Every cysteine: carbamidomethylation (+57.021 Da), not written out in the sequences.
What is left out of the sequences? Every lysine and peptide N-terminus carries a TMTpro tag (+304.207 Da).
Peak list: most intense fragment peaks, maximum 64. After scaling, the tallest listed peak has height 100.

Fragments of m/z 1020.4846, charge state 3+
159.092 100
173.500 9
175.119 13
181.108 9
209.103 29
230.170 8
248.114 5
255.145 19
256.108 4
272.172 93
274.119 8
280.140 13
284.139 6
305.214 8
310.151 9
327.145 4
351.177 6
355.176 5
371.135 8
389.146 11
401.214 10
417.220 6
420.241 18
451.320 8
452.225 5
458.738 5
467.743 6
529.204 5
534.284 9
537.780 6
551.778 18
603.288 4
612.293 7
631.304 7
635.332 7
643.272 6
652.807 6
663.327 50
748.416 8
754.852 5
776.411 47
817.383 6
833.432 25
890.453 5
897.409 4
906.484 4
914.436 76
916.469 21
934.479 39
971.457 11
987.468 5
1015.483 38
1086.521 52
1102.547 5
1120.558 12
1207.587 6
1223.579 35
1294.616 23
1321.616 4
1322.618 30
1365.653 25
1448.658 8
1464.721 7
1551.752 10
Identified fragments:
y1: 175.119
y2: 272.172
y3: 401.214
y5: 631.304
y6: 817.383
y7: 914.436
y8: 1015.483
y9: 1086.521
y10: 1223.579
y10²⁺: 612.293
y11: 1294.616
y12: 1365.653
y13: 1464.721
y14: 1551.752
b1: 420.241
b2: 534.284
b3: 663.327
b4: 776.411
b5: 833.432
b6: 934.479
b7: 1120.558
b8: 1207.587
b9: 1322.618
b15²⁺: 987.468
y2-NH3: 255.145
y7-NH3: 897.409
y10-H2O²⁺: 603.288
b6-H2O: 916.469
b7-H2O: 1102.547
b21-NH3²⁺: 1321.616
a3: 635.332
a4: 748.416
a6: 906.484
int AH-CO: 181.108
int AH: 209.103
int WS-H2O: 256.108
int WS: 274.119
int AAH: 280.140
int PW: 284.139
int HAT: 310.151
int AAHA: 351.177
int WSD-H2O: 371.135
int WSD: 389.146
int PWTEE: 643.272
W immonium: 159.092
whole tag: 305.214
Leading candidate: DNEIGTWSDWSVAAHATPWTEEPR
Reliability: 99%
Could also be: nothing close
PTMs: only the fixed ones
Calculated mass: 3058.4382 Da
Mass error: -2.0 ppm
Source protein: Ciliary neurotrophic factor receptor subunit alpha (Cntfr, Q08406)
Organism: Rattus norvegicus

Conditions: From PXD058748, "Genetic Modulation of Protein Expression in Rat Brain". The analysed material came from Rattus norvegicus. Sample conditions: material: whole brain. Enzymatic digestion was performed using trypsin. MS2 spectra: HCD, acquired on Orbitrap Fusion.